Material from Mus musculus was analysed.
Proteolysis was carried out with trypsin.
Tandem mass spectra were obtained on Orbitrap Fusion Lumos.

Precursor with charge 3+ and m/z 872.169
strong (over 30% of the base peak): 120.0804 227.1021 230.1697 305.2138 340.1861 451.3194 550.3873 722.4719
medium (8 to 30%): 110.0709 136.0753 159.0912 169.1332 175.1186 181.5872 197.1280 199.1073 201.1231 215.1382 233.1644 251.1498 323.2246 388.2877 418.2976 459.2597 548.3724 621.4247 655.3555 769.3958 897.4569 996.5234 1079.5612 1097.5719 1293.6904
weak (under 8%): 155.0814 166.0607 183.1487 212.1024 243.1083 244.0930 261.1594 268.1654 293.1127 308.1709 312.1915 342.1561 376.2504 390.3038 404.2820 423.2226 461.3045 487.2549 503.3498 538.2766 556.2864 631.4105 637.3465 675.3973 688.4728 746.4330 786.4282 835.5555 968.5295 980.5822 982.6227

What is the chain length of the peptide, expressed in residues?
21 residues.

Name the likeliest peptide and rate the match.
IHGFTVNQVTPVPELFLTAVK(+304.21), probability 99%

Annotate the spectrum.
110.0709	Imm-H
120.0804	Imm-F
169.1332	int(PV-CO)
197.1280	int(PV)
199.1073	int(TP)
201.1231	int(TV)
215.1382	int(LT)
227.1021	int(PE)
233.1644	int(LF-CO)
243.1083	int(NQ)
251.1498	b2
261.1594	int(LF)
305.2138	cleaved tag
308.1709	b3
340.1861	int(PEL)
342.1561	int(HGF)
423.2226	int(PVPE)
451.3194	y1
487.2549	int(PELF)
538.2766	b5-H2O
550.3873	y2
556.2864	b5
621.4247	y3
637.3465	b6-H2O
655.3555	b6
722.4719	y4
769.3958	b7
835.5555	y5
897.4569	b8
968.5295	a9
980.5822	y15++
982.6227	y6
996.5234	b9
1079.5612	b10-H2O
1097.5719	b10
1293.6904	b12

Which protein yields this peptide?
Presequence protease, mitochondrial (Pitrm1, Q8K411), residues 46 to 66.

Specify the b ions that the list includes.
b2, b3, b5, b6, b7, b8, b9, b10 and b12.

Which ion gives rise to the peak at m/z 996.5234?
m/z 996.5234, ion b9, the first 9 residues (IHGFTVNQV), charge 1+.